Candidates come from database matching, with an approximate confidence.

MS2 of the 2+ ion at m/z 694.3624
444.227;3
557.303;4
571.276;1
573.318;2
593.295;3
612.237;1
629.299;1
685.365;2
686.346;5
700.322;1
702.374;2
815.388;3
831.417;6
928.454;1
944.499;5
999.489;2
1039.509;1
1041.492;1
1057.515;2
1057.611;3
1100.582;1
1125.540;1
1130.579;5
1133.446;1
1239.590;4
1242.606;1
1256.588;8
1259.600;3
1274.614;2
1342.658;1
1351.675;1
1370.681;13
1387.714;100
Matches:
  KEWIEEKNQAL (confident, 99%)
Modifications: none | Elemental formula: C62H98N16O20 | Monoisotopic mass: 1386.7143 Da | Bond coverage: 7 of 10 | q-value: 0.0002 | Protein: Spectrin alpha chain, non-erythrocytic 1 (SPTAN1, Q13813) | Position in protein: 1246-1256 | Species: Homo sapiens | Precursor neutral mass: 1386.710 Da | Order not shown by the fragments: K1-E2, K7-N8, A10-L11
Annotated peaks: 444.23 [b3], 557.30 [b4], 593.30 [b9 2+], 685.37 [prec-H2O 2+], 686.35 [b5], 702.37 [y6], 815.39 [b6], 831.42 [y7], 944.50 [y8], 1039.51 [b8-H2O], 1057.52 [b8], 1130.58 [y9], 1239.59 [b10-NH3], 1242.61 [y10-NH3], 1387.71 [prec]

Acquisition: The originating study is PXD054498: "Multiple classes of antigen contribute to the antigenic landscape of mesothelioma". Sample origin: Homo sapiens. Experimental condition: material: pleural effusion cells; clinical group: epithelioid malignant pleural mesothelioma; extract: HLA class I peptides (W6/32 immunoprecipitation). The peptides were not produced by a protease digestion step. Instrument for these spectra: Bruker Daltonics timsTOF series.